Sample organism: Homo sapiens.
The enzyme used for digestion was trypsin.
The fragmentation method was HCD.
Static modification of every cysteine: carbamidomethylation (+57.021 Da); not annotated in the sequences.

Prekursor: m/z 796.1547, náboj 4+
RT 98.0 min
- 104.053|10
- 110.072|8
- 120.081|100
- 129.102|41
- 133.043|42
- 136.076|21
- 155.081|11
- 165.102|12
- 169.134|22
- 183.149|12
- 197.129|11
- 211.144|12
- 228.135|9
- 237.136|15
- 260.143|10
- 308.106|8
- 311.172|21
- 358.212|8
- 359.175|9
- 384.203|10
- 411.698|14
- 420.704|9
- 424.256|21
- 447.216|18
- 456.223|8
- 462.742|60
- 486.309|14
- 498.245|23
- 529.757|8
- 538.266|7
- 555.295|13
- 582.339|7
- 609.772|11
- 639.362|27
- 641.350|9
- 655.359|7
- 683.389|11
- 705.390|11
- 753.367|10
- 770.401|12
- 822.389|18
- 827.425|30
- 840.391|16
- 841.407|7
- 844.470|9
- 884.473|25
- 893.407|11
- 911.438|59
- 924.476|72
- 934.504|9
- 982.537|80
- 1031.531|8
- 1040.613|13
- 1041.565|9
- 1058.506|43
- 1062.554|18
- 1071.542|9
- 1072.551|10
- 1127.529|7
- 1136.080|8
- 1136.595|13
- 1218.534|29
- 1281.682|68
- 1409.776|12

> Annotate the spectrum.
y4 at 582.339, y5 +G at 639.362, y6 +M at 770.401, y7 +G at 827.425, y8 +P at 924.476, y8++ at 462.742, y9 +F at 1071.542, y11 +PL at 1281.682, y11++ at 641.350, y12 +K at 1409.776, y12++ at 705.390, y15++ +NLM at 884.473, y17++ +PV at 982.537, y17+++ at 655.359, y18++ +C at 1062.554, y19++ +F at 1136.080, b2 +VH at 237.136, b3 +F at 384.203, b4 +N at 498.245, b7 +PTG at 753.367, b8++ +S at 420.704, b9 +A at 911.438, b9++ at 456.223, b10 +F at 1058.506, b10++ at 529.757, b11 +C at 1218.534, b11++ at 609.772, b8-H2O at 822.389, b8-H2O++ at 411.698, b9-H2O++ at 447.216, internal PG at 155.081, internal PV-CO at 169.134, internal PL-CO at 183.149, internal PV at 197.129, internal PL at 211.144, internal NL at 228.135, internal MK at 260.143, internal FC at 308.106, internal PVN at 311.172, internal PLF at 358.212, internal NLM at 359.175, internal PVNL at 424.256, internal KPLF at 486.309, internal PVNLM at 555.295, internal PVNLMK at 683.389, imm(M) at 104.053, imm(H) at 110.072, imm(F) at 120.081, imm(C(cam)) at 133.043, y9 M+1 at 1072.551

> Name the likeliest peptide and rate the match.
- VHFNPTGSAFCPVNLMKPLFPGMGFIFR [0.99]

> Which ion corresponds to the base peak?
m/z 120.081 is due to imm(F), that is, the immonium ion of phenylalanine.